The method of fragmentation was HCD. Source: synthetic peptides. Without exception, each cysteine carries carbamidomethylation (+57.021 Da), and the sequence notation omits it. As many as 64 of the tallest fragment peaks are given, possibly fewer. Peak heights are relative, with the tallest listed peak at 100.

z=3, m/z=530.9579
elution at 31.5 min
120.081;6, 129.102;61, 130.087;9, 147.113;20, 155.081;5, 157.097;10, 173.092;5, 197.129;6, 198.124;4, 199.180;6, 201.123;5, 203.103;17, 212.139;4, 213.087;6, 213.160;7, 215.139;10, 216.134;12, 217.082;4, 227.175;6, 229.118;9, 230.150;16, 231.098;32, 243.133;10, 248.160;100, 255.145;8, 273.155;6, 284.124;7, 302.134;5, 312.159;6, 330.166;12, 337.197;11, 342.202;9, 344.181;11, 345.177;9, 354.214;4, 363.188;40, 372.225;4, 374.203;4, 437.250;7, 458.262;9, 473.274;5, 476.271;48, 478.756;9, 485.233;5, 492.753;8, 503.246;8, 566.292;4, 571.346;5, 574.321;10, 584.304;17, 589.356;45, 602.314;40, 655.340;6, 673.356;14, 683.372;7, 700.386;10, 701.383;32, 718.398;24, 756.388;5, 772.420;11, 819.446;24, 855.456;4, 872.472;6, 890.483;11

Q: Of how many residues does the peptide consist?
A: Residues: 15.

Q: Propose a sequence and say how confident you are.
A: VGSKTEVATEILDTK 0.99

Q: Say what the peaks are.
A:
a2	129.102
y1-NH3	130.087
y1	147.113
b2	157.097
y3-H2O²⁺	173.092
internal-IL-CO	199.180
internal-EV-CO	201.123
internal-TE-CO	203.103
internal-TE-H2O	213.087
internal-EI-CO	215.139
a3	216.134
internal-DT	217.082
internal-IL	227.175
internal-EV	229.118
y2-H2O	230.150
internal-TE	231.098
internal-EI	243.133
y2	248.160
internal-GSK-H2O	255.145
internal-GSK	273.155
internal-ATE-H2O	284.124
internal-ATE	302.134
internal-TEV	330.166
internal-ILD	342.202
internal-TEI	344.181
y3-H2O	345.177
b4-H2O	354.214
y3	363.188
b4	372.225
internal-GSKT	374.203
y4-H2O	458.262
b5	473.274
y4	476.271
b10-H2O²⁺	492.753
y5-H2O	571.346
a6	574.321
b6-H2O	584.304
y5	589.356
b6	602.314
b7-H2O	683.372
y6-H2O	700.386
b7	701.383
y6	718.398
b8	772.420
y7	819.446
b9-H2O	855.456
y8-H2O	872.472
y8	890.483